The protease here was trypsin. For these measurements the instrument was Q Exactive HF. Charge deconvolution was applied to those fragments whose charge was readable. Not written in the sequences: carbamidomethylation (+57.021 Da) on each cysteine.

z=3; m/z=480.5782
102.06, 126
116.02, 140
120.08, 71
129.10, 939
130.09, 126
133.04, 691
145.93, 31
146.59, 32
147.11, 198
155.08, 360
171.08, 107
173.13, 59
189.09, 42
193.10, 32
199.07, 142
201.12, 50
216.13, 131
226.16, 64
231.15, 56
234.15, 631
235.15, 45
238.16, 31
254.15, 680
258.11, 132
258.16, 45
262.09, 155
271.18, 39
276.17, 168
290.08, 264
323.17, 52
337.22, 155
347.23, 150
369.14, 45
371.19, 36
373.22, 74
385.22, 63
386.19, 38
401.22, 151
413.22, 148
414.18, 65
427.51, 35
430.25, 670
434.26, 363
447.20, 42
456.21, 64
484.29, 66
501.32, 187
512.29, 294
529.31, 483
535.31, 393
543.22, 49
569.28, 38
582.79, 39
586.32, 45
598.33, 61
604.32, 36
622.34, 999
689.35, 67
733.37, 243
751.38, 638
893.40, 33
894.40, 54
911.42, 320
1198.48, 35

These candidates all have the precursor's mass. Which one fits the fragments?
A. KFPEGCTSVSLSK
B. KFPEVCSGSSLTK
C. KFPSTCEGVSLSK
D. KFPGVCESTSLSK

Option D. Matched b and y ion counts: 7 for A, 5 for B, 7 for C and 15 for D.

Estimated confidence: confident, 99%
Explained peaks:
102.06 immonium E
120.08 immonium F
129.10 y1-H2O
130.09 y1-NH3
133.04 immonium C(cam)
147.11 y1
155.08 int PG
171.08 int ST-H2O
173.13 int SL-CO
189.09 int ST
201.12 int SL
216.13 y2-H2O
234.15 y2
254.15 int PGV
258.16 b2-H2O
262.09 int CE-CO
276.17 b2
290.08 int CE
347.23 y3
373.22 b3
401.22 int FPGV
413.22 b4-NH3
414.18 int PGVC
430.25 b4
434.26 y4
447.20 y8-H2O²⁺
456.21 y8²⁺
501.32 a5
512.29 b5-NH3
529.31 b5
535.31 y5
543.22 int PGVCE
582.79 y11²⁺
604.32 y6-H2O
622.34 y6
689.35 b6
733.37 y7-H2O
751.38 y7
893.40 y8-H2O
894.40 y8-NH3
911.42 y8